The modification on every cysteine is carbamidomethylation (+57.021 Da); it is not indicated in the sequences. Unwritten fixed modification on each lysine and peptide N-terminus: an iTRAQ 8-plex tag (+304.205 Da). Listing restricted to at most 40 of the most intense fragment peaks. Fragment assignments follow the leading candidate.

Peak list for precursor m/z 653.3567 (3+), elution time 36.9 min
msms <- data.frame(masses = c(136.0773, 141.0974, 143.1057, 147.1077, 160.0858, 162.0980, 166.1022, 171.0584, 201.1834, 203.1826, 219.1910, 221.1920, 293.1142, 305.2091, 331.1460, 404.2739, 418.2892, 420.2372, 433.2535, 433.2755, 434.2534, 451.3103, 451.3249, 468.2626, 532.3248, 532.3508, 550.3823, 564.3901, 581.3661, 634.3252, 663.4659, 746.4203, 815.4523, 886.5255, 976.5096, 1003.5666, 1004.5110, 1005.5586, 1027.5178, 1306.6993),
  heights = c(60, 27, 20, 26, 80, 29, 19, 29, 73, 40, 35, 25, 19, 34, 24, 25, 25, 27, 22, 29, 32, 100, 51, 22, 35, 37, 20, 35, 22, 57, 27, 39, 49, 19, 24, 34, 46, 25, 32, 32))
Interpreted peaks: 420.2372 is b1, 451.3249 is y1, 634.3252 is b3, 1004.5110 is b6
ID: DVDIQEFNLEK (confidence 0.90)
Elemental formula: C73[13C]14H140N20[15N]2O28
Precursor error: -6.9 ppm
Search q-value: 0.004
Protein match: 40S small subunit processome assembly factor 1 (Fsaf1, Q8CIL4)
Residues: 147-157
Order not shown by the fragments: V2-D3, I4-E6, F7-E10

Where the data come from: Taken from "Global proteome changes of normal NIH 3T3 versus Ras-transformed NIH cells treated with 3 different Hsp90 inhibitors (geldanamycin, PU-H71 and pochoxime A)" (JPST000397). Origin (species): Mus musculus. The sample: material: cultured fibroblast cells; time: 24 h treatment; medium: DMEM with 10% fetal bovine serum; mixed in run: normal NIH-3T3 and Ras-transformed NIH-3T3 cells treated with vehicle (DMSO), geldanamycin, PU-H71 or pochoxime A. Cleaved with trypsin. The spectra were recorded on TripleTOF 5600.